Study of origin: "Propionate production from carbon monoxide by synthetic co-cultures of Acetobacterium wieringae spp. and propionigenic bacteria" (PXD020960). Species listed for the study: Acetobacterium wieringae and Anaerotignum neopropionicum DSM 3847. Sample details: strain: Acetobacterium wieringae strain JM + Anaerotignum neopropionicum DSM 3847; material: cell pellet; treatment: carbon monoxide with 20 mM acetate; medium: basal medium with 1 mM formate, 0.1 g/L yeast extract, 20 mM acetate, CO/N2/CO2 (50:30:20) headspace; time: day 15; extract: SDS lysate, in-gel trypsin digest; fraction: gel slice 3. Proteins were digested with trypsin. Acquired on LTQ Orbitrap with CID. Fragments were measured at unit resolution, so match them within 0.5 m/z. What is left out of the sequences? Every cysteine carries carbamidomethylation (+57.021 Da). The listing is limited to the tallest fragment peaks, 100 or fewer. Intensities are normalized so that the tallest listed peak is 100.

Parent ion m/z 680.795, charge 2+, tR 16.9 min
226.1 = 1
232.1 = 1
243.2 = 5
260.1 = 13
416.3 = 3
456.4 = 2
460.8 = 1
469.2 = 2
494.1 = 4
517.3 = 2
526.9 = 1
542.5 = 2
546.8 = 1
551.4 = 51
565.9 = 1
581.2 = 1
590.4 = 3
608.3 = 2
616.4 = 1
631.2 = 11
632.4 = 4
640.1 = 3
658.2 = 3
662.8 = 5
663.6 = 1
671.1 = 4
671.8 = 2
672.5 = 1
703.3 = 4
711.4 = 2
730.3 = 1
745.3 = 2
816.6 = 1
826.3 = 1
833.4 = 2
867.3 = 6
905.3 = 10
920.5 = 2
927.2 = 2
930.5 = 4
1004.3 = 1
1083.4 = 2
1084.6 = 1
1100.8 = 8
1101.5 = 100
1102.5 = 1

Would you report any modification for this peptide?
No modifications to list.

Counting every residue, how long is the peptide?
11 residues long.

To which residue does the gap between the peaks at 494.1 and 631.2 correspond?
That is a gap of 137.1, so it matches histidine (H) (residue mass 137.1).

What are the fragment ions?
y4: 494.1
y5 +H: 631.2
y7 +CN: 905.3
y9 +PV: 1101.5
y9++: 551.4
b2 +VC: 260.1
b7: 867.3
b10++ +PQS: 590.4
y9-H2O: 1083.4
y9 iso1: 1102.5

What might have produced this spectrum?
VCPVCNHPQSY (near certain)

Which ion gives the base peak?
The m/z 1101.5 peak is y9, meaning the last 9 residues (PVCNHPQSY), charge 1+.

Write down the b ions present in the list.
b2, b7 and b10.